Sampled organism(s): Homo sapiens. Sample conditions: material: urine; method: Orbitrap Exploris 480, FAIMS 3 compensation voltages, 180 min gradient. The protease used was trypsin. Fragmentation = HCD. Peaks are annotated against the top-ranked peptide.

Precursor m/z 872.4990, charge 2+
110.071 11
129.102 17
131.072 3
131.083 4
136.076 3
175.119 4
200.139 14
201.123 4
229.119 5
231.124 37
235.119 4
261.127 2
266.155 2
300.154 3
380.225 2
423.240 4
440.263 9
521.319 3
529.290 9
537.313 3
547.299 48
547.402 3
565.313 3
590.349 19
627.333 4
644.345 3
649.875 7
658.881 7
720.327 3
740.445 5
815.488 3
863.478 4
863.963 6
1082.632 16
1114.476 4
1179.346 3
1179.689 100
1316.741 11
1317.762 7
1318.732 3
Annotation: 175.119 = y1 +R; 440.263 = y4 +PPA; 815.488 = y7 +YVL; 1082.632 = y10 +PAV; 1179.689 = y11 +P; 590.349 = y11^2; 1316.741 = y12 +H; 658.881 = y12^2; 229.119 = b2 +EV; 300.154 = b3 +A; 565.313 = b5 +KH; 423.240 = y4-17; 547.299 = b5-18; 644.345 = b6-18; 201.123 = a2; 537.313 = a5; 863.478 = precursor-18^2; 200.139 = int AK; 235.119 = int HP; 110.071 = Imm-H; 136.076 = Imm-Y
What it could be:
1. EVAKHPPAVYVLPPAR: very high
Modified residues: none; Calculated monoisotopic mass: 1742.9832 Da; Backbone bonds with an ion: 8 of 15; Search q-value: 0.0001; Residues whose order the peaks leave open: E1-V2, P7-V9, Y10-L12, P13-A15